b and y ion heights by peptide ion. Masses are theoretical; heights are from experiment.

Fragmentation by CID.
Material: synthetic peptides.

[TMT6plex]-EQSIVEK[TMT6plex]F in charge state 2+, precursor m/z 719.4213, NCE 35
[359.213, 8][b1] [376.231, 1][y4(2+)]
[487.271, 7][b2] [523.344, 14][y2]
[574.303, 6][b3] [636.882, 100][b7(2+)]
[652.387, 8][y3] [687.387, 58][b4]
[751.455, 10][y4] [786.456, 8][b5]
[864.539, 4][y5] [915.498, 12][b6]
[951.571, 9][y6] [1079.630, 6][y7]

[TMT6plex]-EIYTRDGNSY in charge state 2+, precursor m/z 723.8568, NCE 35
[269.113, 7][y2] [356.156, 3][y6(2+)]
[359.213, 59][b1] [383.156, 1][y3]
[440.178, 1][y4] [446.758, 21][b5(2+)]
[472.297, 39][b2] [488.212, 1][y8(2+)]
[504.272, 97][b6(2+)] [532.782, 5][b7(2+)]
[544.754, 1][y9(2+)] [555.205, 3][y5]
[589.804, 22][b8(2+)] [633.320, 100][b9(2+)]
[635.360, 46][b3] [711.306, 6][y6]
[736.408, 24][b4] [812.353, 18][y7]
[892.509, 3][b5] [975.417, 44][y8]
[1007.536, 3][b6] [1064.557, 2][b7]
[1088.501, 56][y9] [1178.600, 3][b8]

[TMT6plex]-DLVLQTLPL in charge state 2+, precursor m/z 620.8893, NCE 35
[229.155, 43][y2] [342.239, 1][y3]
[557.350, 1][b3] [571.345, 1][y5]
[670.434, 1][b4] [798.492, 2][b5]
[899.540, 3][b6] [1012.624, 100][b7]